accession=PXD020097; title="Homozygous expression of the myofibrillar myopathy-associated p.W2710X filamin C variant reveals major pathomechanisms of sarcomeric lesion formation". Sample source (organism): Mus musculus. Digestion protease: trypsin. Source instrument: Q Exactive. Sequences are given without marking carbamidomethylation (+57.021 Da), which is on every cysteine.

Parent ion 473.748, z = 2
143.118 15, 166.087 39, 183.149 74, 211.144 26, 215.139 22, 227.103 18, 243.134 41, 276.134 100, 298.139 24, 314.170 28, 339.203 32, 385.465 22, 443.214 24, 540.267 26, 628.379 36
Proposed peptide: IEAEPIQF
Probability: 0.99
Matched intensity: 64%
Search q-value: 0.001
Source protein: Titin (Ttn, A2ASS6)
Position in protein: 9717-9724
Taxon: Mus musculus
Measured neutral mass: 945.481 Da
Cleavage: one end was not made by the enzyme
Order not fixed by the main ion series: I1-E2, I6-Q7
Peak annotations: y1 166.09, b2 243.13, b3 314.17, b4 443.21, b5 540.27, y2-H2O 276.13, a2 215.14, internal AEP 298.14, internal PIQ 339.20